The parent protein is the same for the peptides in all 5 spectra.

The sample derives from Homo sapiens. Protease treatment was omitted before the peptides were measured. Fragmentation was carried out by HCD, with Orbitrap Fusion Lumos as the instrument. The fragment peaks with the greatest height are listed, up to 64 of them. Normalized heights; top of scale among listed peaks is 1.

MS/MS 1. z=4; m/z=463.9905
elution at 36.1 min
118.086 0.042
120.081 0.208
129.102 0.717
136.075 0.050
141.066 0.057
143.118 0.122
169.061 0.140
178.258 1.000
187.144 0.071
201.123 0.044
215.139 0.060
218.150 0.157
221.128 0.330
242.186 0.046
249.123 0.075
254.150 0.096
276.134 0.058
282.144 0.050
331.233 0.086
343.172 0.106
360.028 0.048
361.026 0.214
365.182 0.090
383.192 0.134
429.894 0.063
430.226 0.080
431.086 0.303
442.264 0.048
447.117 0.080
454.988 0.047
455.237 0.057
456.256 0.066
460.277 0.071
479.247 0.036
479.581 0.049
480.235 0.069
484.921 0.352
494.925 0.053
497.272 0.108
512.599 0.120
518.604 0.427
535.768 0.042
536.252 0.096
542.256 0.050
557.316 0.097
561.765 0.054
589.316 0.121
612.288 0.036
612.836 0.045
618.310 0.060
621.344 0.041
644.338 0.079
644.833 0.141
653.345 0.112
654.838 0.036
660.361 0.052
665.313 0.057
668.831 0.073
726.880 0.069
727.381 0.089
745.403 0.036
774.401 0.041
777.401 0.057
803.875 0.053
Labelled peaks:
  218.150 y2
  331.233 y3
  460.277 y4
  589.316 y5
  660.361 y6
  774.401 y7
  653.345 y11^2+
  726.880 y12^2+
  484.921 y12^3+
  777.401 y13^2+
  518.604 y13^3+
  201.123 y2-NH3
  442.264 y4-H2O
  621.344 y11-CH4SO^2+
  644.338 y11-H2O^2+
  644.833 y11-NH3^2+
  745.403 y13-CH4SO^2+
  169.061 b2-H2O
  282.144 b3-H2O
  383.192 b4-H2O
  120.081 imm(F)
  727.381 y12^2+ iso1
Sequence: EGLTFQM[Oxidation]KKNAEELKA
Confidence: 99%

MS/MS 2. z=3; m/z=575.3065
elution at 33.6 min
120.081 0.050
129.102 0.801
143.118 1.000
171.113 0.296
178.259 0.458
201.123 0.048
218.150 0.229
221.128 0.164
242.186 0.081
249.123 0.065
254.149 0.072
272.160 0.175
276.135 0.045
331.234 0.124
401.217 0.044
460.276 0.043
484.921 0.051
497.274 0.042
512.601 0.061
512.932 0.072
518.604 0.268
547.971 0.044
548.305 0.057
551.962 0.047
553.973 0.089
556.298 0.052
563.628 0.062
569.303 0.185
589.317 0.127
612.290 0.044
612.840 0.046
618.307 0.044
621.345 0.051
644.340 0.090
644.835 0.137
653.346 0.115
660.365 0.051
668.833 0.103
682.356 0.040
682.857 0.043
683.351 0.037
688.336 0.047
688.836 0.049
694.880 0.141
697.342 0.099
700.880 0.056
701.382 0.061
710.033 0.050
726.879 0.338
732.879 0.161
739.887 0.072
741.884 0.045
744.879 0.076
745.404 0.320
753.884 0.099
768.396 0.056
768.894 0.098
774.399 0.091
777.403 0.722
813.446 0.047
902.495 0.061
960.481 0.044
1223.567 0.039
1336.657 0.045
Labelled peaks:
  218.150 y2
  331.234 y3
  460.276 y4
  589.317 y5
  774.399 y7
  902.495 y8
  653.346 y11^2+
  726.879 y12^2+
  484.921 y12^3+
  777.403 y13^2+
  518.604 y13^3+
  556.298 y14^3+
  171.113 b2
  272.160 b3
  697.342 b12^2+
  753.884 b13^2+
  201.123 y2-NH3
  621.345 y11-CH4SO^2+
  644.340 y11-H2O^2+
  644.835 y11-NH3^2+
  694.880 y12-CH4SO^2+
  745.404 y13-CH4SO^2+
  768.396 y13-H2O^2+
  768.894 y13-NH3^2+
  254.149 b3-H2O
  401.217 b4-H2O
  688.336 b12-H2O^2+
  744.879 b13-H2O^2+
  143.118 a2
  553.973 precursor-CH4SO^3+
  569.303 precursor-H2O^3+
  221.128 TF-CO internal
  242.186 LK internal
  249.123 TF internal
  276.135 FQ internal
  120.081 imm(F)
  688.836 b12-H2O^2+ iso1
Sequence: GLTFQM[Oxidation]KKNAEELKA
Confidence: 99%

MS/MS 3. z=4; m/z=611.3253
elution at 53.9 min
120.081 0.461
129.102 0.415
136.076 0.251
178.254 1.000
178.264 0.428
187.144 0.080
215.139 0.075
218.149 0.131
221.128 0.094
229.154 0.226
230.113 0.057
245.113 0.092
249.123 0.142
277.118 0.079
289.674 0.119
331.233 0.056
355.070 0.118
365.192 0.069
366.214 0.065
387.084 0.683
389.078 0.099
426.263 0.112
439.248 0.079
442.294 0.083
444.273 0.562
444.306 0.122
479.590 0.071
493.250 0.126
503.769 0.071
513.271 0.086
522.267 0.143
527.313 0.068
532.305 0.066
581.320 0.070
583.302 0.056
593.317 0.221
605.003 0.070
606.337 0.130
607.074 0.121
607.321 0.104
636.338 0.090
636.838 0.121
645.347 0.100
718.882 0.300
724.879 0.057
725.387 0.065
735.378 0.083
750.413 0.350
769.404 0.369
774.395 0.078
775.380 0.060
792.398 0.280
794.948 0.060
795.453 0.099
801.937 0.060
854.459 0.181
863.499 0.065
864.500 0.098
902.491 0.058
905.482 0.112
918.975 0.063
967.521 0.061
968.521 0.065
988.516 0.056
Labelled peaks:
  218.149 y2
  331.233 y3
  774.395 y7
  902.491 y8
  581.320 y10^2+
  645.347 y11^2+
  718.882 y12^2+
  479.590 y12^3+
  769.404 y13^2+
  513.271 y13^3+
  854.459 y15^2+
  918.975 y16^2+
  365.192 b3
  493.250 b4
  606.337 b5
  735.378 b6
  792.398 b7
  905.482 b8
  503.769 b9^2+
  636.338 y11-H2O^2+
  636.838 y11-NH3^2+
  988.516 b9-H2O
  120.081 imm(F)
Sequence: LNHQLEGLTFQMKKNAEELKA
Confidence: 99%
Another precursor seems to contribute: FEKKYVATLGVEVHPL (3+), giving y2 229.154, b2 277.118, y3 366.214, y7 750.413, y8 863.499, b8 967.521

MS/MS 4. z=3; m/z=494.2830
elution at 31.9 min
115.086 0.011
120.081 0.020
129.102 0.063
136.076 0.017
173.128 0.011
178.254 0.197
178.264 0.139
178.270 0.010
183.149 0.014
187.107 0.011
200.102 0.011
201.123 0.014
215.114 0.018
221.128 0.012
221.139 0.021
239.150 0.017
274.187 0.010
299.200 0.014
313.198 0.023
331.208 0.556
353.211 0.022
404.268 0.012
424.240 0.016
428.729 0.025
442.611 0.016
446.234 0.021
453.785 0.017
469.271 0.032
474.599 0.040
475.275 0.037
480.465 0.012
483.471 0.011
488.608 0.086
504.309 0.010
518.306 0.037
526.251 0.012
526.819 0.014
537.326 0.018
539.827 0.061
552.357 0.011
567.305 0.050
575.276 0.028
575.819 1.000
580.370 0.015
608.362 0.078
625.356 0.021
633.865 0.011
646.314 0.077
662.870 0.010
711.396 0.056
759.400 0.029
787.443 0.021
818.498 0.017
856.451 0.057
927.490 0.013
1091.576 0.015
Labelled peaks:
  331.208 y3
  446.234 y4
  575.276 y5
  646.314 y6
  759.400 y7
  856.451 y8
  428.729 y8^2+
  927.490 y9
  662.870 y12^2+
  221.139 b3^2+
  313.198 b5^2+
  453.785 b8^2+
  518.306 b9^2+
  575.819 b10^2+
  625.356 b11^2+
  215.114 y2-NH3
  424.240 b3-NH3
  537.326 b4-NH3
  608.362 b5-NH3
  353.211 b6-NH3^2+
  818.498 b7-NH3
  567.305 b10-NH3^2+
  488.608 precursor-NH3^3+
  526.251 PLAED internal
Sequence: RQRLAPLAEDVRG
Confidence: 99%

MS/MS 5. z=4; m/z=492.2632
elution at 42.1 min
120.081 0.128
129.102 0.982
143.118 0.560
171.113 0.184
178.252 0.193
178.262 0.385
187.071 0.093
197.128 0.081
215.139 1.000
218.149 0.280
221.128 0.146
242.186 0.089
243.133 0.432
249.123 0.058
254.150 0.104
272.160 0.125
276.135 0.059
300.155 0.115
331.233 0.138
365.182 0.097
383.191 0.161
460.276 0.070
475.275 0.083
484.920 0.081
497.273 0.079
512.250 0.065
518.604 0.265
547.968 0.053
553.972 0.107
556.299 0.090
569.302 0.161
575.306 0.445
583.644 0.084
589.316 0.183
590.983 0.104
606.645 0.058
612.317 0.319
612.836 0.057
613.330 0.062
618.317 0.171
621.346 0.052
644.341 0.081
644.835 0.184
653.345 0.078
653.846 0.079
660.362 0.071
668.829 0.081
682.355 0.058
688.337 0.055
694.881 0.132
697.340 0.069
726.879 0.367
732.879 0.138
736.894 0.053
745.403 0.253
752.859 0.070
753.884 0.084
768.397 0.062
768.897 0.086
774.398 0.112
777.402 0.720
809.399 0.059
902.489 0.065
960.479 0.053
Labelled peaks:
  218.149 y2
  331.233 y3
  460.276 y4
  589.316 y5
  774.398 y7
  902.489 y8
  653.345 y11^2+
  726.879 y12^2+
  484.920 y12^3+
  777.402 y13^2+
  518.604 y13^3+
  556.299 y14^3+
  575.306 y15^3+
  618.317 y16^3+
  243.133 b2
  300.155 b3
  653.846 b11^2+
  753.884 b13^2+
  621.346 y11-CH4SO^2+
  644.341 y11-H2O^2+
  694.881 y12-CH4SO^2+
  745.403 y13-CH4SO^2+
  768.397 y13-H2O^2+
  644.835 b11-H2O^2+
  809.399 b14-H2O^2+
  215.139 a2
  272.160 a3
  143.118 GL-CO internal
  171.113 GL internal
  187.071 EG internal
  221.128 TF-CO internal
  242.186 LK internal
  249.123 TF internal
  276.135 FQ internal
  120.081 imm(F)
  768.897 y13-H2O^2+ iso1
Sequence: LEGLTFQM[Oxidation]KKNAEELKA
Confidence: 99%

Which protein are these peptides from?
Apolipoprotein A-IV (APOA4, P06727).

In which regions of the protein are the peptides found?
LNHQLEGLTFQMKKNAEELKA (234-254), LEGLTFQMKKNAEELKA (238-254), EGLTFQMKKNAEELKA (239-254), GLTFQMKKNAEELKA (240-254), RQRLAPLAEDVRG (264-276).

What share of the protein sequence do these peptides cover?
34 of its 396 residues (9%).